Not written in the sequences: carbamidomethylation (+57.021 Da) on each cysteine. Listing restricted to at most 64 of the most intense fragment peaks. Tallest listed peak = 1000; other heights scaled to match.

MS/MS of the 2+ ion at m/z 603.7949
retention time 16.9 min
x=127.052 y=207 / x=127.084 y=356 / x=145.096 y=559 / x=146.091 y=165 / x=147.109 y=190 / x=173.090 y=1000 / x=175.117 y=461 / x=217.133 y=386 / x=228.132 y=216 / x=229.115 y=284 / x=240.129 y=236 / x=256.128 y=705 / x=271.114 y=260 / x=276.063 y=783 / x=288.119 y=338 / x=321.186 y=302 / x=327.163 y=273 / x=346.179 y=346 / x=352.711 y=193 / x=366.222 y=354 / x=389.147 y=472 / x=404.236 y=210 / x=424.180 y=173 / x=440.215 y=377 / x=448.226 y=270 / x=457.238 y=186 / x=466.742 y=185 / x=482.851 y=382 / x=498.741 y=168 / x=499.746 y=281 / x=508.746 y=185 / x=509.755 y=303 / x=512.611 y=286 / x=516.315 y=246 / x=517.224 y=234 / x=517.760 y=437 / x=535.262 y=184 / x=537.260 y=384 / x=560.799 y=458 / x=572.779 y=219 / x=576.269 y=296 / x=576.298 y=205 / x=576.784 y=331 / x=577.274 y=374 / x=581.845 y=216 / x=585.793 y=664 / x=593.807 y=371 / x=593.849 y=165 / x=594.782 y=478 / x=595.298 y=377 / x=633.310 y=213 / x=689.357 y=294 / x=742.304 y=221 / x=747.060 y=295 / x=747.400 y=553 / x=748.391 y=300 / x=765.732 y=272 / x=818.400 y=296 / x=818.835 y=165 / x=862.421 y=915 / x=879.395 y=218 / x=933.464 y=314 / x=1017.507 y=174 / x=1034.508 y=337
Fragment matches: 145.096 [a2]; 173.090 [b2]; 175.117 [y1]; 256.128 [b3-H2O]; 288.119 [int(TAD)]; 327.163 [b4-H2O]; 508.746 [y10-H2O^2]; 516.315 [y4]; 517.224 [b6]; 517.760 [y10^2]; 595.298 [p-NH3^2]; 747.400 [y7]; 862.421 [y8]; 933.464 [y9]; 1034.508 [y10]
Likeliest peptide: ATTADGSSILDR - 90%
Mods: none
Chemical formula: C48H83N15O21
Calculated monoisotopic mass: 1205.5888 Da
Bonds covered: 7 of 11
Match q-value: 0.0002
Species: Homo sapiens
Neutral mass: 1205.575 Da
Residues the ladder does not order: A1-T2, I9-D11

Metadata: Sampled organism(s): Homo sapiens. Experimental condition: strain: HepaRG; material: differentiated HepaRG cells. Proteins were cut into peptides with trypsin. Instrument for these spectra: 6550 iFunnel Q-TOF LC/MS.